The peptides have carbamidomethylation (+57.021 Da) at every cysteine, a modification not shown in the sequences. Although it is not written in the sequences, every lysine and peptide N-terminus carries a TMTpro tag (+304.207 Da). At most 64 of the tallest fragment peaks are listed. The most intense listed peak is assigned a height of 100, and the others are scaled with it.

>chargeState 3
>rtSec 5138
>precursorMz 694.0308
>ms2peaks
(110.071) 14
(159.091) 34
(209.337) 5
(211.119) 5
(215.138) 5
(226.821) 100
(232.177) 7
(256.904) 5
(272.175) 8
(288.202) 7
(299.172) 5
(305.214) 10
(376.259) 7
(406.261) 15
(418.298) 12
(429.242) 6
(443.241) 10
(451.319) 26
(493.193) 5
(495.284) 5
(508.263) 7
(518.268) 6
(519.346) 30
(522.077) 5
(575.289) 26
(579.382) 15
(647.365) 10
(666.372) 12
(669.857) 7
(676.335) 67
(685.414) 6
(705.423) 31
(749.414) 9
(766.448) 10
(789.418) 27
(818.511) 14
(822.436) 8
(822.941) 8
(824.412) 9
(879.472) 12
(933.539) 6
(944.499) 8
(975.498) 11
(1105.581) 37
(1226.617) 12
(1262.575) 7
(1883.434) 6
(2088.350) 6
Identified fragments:
y5	518.268
y6	575.289
y7	676.335
y8	789.418
y9	975.498
y12	1262.575
b1	406.261
b2	519.346
b3	705.423
b4	818.511
b5	933.539
b7	1105.581
IT internal	215.138
imm(W)	159.091
whole tag	305.214
Suggested sequence: TLWIN[Deamidated]GDWITGQGASR
Estimated confidence: very strong
PTMs: deamidation on N5 | Chemical formula: C87[13C]7H143N23[15N]2O28 | Theoretical neutral mass: 2079.0710 Da | Share of listed intensity explained: 46% | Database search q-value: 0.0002

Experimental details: The digest was prepared with trypsin. MS/MS acquired on Orbitrap Fusion Lumos.